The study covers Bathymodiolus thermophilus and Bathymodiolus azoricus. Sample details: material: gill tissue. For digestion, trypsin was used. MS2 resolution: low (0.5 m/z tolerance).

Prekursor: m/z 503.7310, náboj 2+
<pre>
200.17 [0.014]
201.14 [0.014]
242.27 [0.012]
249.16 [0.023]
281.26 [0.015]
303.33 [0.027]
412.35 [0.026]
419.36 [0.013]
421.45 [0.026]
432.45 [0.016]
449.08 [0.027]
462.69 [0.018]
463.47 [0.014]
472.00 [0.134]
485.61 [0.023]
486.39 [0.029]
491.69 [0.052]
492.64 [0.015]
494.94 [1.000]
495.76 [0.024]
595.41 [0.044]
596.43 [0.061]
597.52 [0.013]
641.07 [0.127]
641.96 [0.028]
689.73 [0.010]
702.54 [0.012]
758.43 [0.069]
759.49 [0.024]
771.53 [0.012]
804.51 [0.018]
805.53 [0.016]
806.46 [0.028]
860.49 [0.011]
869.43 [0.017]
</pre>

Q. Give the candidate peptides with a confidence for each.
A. M[+15.9949]TYYEGVK
ID confidence: 0.98

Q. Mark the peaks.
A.
- b_2, 249.16
- y_3, 303.33
- b_3, 412.35
- y_7-H2O++, 421.45
- precursor-H2O++, 494.94
- y_5, 595.41
- y_6, 758.43
- y_6 13C, 759.49
- b_7, 860.49

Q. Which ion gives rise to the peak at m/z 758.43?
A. Ion: y_6. m/z: 758.43. Corresponds to the last 6 residues (YYEGVK), charge 1+.

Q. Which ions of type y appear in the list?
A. y3, y5 and y6.

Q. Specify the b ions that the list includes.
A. b2, b3 and b7.

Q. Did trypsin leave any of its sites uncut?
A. Missed sites: 0.